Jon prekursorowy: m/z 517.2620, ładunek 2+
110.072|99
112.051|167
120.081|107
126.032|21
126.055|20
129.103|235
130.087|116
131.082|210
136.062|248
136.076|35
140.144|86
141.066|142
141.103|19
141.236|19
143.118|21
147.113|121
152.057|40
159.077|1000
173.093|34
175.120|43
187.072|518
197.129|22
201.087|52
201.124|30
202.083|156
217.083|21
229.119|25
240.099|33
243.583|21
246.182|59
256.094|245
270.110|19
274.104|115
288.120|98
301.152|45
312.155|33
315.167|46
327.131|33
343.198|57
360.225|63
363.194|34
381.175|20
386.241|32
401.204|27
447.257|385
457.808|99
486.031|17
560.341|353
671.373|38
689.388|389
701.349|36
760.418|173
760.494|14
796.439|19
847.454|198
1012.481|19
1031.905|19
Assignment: DASAELSNVK
Probability: 0.99
Could also be: none close
Modifications: none
Calculated monoisotopic mass: 1032.5088 Da
Precursor mass error: +0.7 ppm
Matched intensity: 73%
Measured neutral mass: 1032.509 Da
Specificity: one end was not made by the enzyme
Residues whose order the peaks leave open: D1-A2
Ions assigned: 147.113 y1 +K; 246.182 y2 +V; 360.225 y3 +N; 447.257 y4 +S; 560.341 y5 +L; 689.388 y6 +E; 760.418 y7 +A; 847.454 y8 +S; 187.072 b2 +DA; 274.104 b3 +S; 129.103 y1-H2O; 130.087 y1-NH3; 343.198 y3-NH3; 671.373 y6-H2O; 256.094 b3-H2O; 327.131 b4-H2O; 159.077 a2; 173.093 internal AE-CO; 201.087 internal AE; 201.124 internal LS; 202.083 internal SN; 270.110 internal SAE-H2O; 288.120 internal SAE; 301.152 internal SNV; 315.167 internal LSN; 401.204 internal SAEL

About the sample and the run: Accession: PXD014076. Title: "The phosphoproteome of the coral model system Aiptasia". Derived from Exaiptasia diaphana. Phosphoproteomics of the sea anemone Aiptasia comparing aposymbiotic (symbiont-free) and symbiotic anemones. The sample: material: whole anemones; extract: TiO2 phosphopeptide enrichment after high pH fractionation. The digest was prepared with trypsin. Charge deconvolution was applied to those fragments whose charge was readable.